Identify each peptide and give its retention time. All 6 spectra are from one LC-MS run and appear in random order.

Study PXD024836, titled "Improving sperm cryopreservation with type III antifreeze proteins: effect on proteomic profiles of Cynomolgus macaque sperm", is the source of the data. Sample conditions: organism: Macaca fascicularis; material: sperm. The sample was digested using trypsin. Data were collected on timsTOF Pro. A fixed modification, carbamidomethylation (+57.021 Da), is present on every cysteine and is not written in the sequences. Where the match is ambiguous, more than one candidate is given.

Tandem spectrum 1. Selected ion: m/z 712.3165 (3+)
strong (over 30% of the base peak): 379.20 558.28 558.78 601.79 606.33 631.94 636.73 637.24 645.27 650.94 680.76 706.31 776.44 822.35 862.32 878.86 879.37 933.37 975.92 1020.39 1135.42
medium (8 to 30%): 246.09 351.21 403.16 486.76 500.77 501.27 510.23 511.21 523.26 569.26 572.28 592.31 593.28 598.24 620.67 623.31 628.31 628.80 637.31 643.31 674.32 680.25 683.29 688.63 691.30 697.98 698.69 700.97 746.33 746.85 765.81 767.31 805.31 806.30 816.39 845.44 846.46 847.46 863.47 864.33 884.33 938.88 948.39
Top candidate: ALGHNLGLSHDSAGCYCFR [firm]
Assigned peaks:
351.21	a4
379.20	b4
403.16	y5++
500.77	b10++
558.28	b11++
558.78	b11++ M+1
593.28	b12-NH3++
601.79	b12++
606.33	b6
628.31	b13-H2O++
628.80	b13-NH3++
631.94	y16+++
636.73	y10++
637.24	y10++ M+1
637.31	b13++
645.27	y4
650.94	y17+++
680.25	y11++
680.76	y11++ M+1
688.63	y18+++
706.31	precursor-H2O+++
776.44	b8
805.31	y5
845.44	b9-H2O
846.46	b9-NH3
862.32	y6
863.47	b9
878.86	y15++
879.37	y15++ M+1
933.37	y7
938.88	y16-NH3++
975.92	y17++
1020.39	y8
1135.42	y9
RT (min): 25.0

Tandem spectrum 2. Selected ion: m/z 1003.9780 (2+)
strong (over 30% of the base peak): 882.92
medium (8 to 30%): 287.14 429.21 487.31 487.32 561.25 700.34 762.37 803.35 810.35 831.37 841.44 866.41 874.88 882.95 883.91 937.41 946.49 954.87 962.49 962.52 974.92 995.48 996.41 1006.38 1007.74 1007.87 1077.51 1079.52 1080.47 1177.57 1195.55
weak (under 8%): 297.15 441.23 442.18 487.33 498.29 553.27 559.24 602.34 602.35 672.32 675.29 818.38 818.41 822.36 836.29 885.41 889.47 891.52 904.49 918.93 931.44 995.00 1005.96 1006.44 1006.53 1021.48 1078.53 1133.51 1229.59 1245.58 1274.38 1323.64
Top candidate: LEPTENFVDSICN[Deamidated]NILK [good]; else LEPTENFVDSICNN[Deamidated]ILK [speculative]
The fragments leave the site open.
Assigned peaks for the first candidate:
441.23	b4
487.32	y4
602.35	y5
762.37	y6
831.37	b7
882.92	y15++
962.49	y8
995.00	precursor-H2O++
995.48	precursor-NH3++
1077.51	y9
1245.58	b11
1323.64	y11
RT (min): 61.2

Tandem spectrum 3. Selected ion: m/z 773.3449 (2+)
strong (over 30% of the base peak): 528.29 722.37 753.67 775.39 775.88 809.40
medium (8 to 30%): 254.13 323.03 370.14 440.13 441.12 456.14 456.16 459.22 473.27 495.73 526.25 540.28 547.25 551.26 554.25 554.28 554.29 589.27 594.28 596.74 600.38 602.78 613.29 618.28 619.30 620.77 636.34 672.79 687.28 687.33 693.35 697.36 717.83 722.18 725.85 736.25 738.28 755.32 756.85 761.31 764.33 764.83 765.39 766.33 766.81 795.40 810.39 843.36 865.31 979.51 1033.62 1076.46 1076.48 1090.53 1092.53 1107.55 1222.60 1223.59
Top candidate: CYDQGISGHHLMK [firm]
Assigned peaks:
528.29	y4
554.29	y10++
602.78	y11-H2O++
722.37	y6
764.33	precursor-H2O++
764.83	precursor-NH3++
809.40	y7
979.51	y9
1090.53	y10-NH3
1107.55	y10
1222.60	y11
RT (min): 12.3

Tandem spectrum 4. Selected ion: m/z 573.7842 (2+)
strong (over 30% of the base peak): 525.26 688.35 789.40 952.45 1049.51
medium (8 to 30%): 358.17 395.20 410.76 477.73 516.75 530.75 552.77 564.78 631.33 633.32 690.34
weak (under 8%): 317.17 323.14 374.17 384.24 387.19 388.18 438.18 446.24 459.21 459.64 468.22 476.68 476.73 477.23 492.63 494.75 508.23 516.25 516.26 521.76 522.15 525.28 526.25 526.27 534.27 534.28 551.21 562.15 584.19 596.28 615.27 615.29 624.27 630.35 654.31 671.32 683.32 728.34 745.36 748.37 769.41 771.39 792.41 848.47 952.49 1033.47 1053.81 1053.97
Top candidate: PPYTGPCKAR [firm]
Assigned peaks:
358.17	b3
395.20	y7++
468.22	y8-NH3++
476.73	y8++
516.25	b5
516.26	y9-H2O++
516.75	y9-NH3++
525.26	y9++
534.28	y4
564.78	precursor-H2O++
631.33	y5
671.32	y6-NH3
688.35	y6
771.39	y7-H2O
789.40	y7
952.45	y8
1049.51	y9
RT (min): 46.9

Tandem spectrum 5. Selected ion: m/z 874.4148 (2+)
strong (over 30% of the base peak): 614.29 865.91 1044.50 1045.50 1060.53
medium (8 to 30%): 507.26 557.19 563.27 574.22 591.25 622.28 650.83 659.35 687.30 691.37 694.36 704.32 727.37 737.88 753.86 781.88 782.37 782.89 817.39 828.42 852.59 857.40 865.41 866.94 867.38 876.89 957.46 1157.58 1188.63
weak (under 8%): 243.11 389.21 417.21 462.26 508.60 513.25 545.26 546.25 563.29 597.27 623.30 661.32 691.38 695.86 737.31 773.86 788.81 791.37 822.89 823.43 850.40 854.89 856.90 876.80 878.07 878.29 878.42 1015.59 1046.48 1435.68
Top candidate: NAGANYLSETLTSHNR [firm]
Assigned peaks:
243.11	b3
513.25	y4
574.22	b6-NH3
591.25	b6
597.27	y5-NH3
614.29	y5
687.30	b7-NH3
704.32	b7
727.37	y6
781.88	y14++
782.37	y14++ M+1
791.37	b8
817.39	y15++
828.42	y7
865.41	precursor-H2O++
865.91	precursor-NH3++
957.46	y8
1044.50	y9
1045.50	y9 M+1
1157.58	y10
RT (min): 32.0

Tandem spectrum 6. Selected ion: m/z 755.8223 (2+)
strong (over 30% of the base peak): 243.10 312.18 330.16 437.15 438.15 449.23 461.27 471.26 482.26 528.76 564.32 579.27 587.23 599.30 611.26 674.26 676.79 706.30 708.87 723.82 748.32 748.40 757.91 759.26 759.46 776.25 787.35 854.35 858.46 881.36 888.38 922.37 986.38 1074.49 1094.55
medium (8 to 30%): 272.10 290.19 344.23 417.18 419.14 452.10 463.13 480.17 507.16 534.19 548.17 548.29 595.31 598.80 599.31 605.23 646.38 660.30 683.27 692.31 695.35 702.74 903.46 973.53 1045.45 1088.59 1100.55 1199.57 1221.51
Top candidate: ASMM[Oxidation]SVTLSCDHR [firm]
Assigned peaks:
272.10	b3-H2O
312.18	y2
419.14	b4-H2O
437.15	b4
579.27	y10-CH4SO++
587.23	y4
605.23	b6-H2O
611.26	y10++
660.30	b7-CH4SO
674.26	y5
676.79	y11++
723.82	precursor-CH4SO++
787.35	y6
888.38	y7
1074.49	y9
1221.51	y10
RT (min): 41.6